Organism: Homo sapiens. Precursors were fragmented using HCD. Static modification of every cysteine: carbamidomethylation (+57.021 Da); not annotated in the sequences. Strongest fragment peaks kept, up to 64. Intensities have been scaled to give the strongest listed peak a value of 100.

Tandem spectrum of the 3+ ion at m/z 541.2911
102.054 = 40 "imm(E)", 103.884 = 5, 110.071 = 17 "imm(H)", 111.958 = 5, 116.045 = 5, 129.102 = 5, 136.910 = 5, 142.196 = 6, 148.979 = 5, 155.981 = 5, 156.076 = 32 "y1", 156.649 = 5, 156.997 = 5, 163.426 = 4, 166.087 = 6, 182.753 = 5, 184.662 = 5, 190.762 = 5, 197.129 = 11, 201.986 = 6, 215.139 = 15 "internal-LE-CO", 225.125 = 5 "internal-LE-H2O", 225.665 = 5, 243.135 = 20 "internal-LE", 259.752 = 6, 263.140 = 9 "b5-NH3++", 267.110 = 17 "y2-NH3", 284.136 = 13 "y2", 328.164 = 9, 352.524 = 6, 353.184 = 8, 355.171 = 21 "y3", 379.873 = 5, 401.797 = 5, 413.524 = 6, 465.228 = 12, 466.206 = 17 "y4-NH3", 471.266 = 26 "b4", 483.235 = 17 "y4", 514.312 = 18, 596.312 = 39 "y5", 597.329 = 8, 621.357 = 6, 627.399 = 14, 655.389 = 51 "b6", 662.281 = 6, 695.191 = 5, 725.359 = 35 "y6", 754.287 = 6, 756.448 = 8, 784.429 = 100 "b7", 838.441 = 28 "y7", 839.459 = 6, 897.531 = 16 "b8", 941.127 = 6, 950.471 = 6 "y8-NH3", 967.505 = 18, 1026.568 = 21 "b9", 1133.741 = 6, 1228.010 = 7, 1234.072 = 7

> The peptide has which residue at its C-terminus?
Histidine (H)

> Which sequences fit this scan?
RTVNALEIELQAQH
Match confidence: confident

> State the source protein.
Keratin, type I cuticular Ha1 (KRT31, Q15323), residues 277 to 290 (not unique: other genes encoding it, 5).

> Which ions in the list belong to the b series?
b4, b6, b7, b8 and b9.

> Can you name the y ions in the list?
y1, y2, y3, y4, y5, y6 and y7.

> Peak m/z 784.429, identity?
The peak at m/z 784.429 is b7: the first 7 residues (RTVNALE), charge 1+.